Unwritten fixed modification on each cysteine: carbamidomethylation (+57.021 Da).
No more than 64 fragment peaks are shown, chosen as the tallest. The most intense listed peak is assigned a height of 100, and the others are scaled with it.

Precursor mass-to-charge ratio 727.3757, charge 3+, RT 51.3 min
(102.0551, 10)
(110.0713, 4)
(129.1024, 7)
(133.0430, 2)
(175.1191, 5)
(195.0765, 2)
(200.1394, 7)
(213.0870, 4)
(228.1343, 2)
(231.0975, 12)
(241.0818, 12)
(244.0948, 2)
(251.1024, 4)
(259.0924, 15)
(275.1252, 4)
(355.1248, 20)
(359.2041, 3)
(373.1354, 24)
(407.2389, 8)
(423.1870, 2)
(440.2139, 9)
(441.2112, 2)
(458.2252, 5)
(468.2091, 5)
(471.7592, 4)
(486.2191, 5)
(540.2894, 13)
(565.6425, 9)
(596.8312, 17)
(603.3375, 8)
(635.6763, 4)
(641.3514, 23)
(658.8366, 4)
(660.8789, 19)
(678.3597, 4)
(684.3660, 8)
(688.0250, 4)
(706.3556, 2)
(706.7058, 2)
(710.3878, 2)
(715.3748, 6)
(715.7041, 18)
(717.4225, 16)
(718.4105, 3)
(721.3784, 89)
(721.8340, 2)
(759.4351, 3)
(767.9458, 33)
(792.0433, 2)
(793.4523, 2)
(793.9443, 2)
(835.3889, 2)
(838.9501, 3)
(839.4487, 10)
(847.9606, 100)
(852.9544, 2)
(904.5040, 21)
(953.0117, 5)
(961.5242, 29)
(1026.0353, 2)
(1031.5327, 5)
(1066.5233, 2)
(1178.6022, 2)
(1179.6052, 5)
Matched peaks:
- y1 +R, 175.1191
- y3 +PS, 359.2041
- y7^2, 407.2389
- y8^2 +E, 471.7592
- y9^2 +H, 540.2894
- y10^2 +L, 596.8312
- y11^2 +K, 660.8789
- y12^2 +L, 717.4225
- y13^2 +T, 767.9458
- y14^2 +C, 847.9606
- y15^2 +I, 904.5040
- y15^3, 603.3375
- y16^2 +N, 961.5242
- y16^3, 641.3514
- y17^3 +E, 684.3660
- b2 +EE, 259.0924
- b3 +N, 373.1354
- b4 +I, 486.2191
- y13-NH3^2, 759.4351
- y14-H2O^2, 838.9501
- y14-NH3^2, 839.4487
- y16-NH3^2, 953.0117
- b2-H2O, 241.0818
- b3-H2O, 355.1248
- b4-H2O, 468.2091
- a1, 102.0551
- a2, 231.0975
- a4, 458.2252
- prec-H2O^3, 721.3784
- internal NI-CO, 200.1394
- internal NI, 228.1343
- internal EN, 244.0948
- immonium H, 110.0713
- immonium C(cam), 133.0430
Peptide call: EENICTLKLHENIARPSR
How sure: fairly confident, 90%
Other possibilities: none close
Mods: only the fixed ones; Calculated monoisotopic mass: 2179.1168 Da; Precursor error: -5.3 ppm; Matched intensity: 82%; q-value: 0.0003; Order taken from the database: N12-R15, P16-S17

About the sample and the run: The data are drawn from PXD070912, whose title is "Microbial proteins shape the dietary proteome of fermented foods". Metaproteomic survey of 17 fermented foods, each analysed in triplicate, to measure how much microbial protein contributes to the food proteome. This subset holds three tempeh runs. Experimental condition: material: tempeh; extract: SDS lysate, S-Trap tryptic peptides. Digestion was done with trypsin. Spectra were recorded on Orbitrap Exploris 480 using HCD fragmentation.